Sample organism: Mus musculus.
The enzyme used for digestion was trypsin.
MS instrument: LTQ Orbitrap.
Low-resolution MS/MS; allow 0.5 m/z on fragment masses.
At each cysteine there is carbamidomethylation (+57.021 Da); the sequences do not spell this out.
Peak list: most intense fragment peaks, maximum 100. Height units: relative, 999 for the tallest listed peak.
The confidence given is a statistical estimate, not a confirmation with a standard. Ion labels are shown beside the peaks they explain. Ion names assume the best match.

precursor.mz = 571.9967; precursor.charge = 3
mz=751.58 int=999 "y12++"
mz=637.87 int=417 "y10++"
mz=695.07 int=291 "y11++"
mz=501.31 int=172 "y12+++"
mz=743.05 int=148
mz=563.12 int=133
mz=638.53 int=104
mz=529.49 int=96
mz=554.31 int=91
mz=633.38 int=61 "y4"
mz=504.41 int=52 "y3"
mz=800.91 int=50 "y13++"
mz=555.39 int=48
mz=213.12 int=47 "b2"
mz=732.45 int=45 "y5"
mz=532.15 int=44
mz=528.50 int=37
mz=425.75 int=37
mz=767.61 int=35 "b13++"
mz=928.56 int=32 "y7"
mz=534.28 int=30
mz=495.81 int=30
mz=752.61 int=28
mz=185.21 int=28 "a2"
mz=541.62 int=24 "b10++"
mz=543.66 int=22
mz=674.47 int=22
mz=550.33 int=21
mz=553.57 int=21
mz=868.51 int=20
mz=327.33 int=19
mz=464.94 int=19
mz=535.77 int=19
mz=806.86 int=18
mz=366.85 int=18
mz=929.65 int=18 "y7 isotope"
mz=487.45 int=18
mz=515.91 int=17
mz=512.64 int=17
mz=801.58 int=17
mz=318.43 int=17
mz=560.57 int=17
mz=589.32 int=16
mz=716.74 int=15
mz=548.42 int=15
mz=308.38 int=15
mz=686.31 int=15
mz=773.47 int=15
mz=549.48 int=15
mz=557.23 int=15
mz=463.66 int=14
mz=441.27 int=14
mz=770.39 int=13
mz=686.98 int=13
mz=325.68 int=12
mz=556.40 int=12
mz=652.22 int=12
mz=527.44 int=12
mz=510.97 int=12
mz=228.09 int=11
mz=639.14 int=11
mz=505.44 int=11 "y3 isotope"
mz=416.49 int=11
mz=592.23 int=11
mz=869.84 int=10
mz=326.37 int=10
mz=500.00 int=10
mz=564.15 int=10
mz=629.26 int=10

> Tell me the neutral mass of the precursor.
Mass (neutral) 1712.968 Da, computed as (m/z − 1.00728) × 3.

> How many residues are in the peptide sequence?
It contains 14 residues.

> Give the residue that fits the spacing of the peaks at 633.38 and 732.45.
The distance between the peaks is 99.07, which fits the residue mass of valine (V), 99.07.

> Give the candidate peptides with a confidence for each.
IVLNPDK[+6.0201]PVVEWHR[+6.0201] [high]

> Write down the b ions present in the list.
b2, b10 and b13.

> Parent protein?
ADP-dependent glucokinase (Adpgk, Q8VDL4), residues 444 to 457.

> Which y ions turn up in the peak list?
y3, y4, y5, y7, y10, y11, y12 and y13.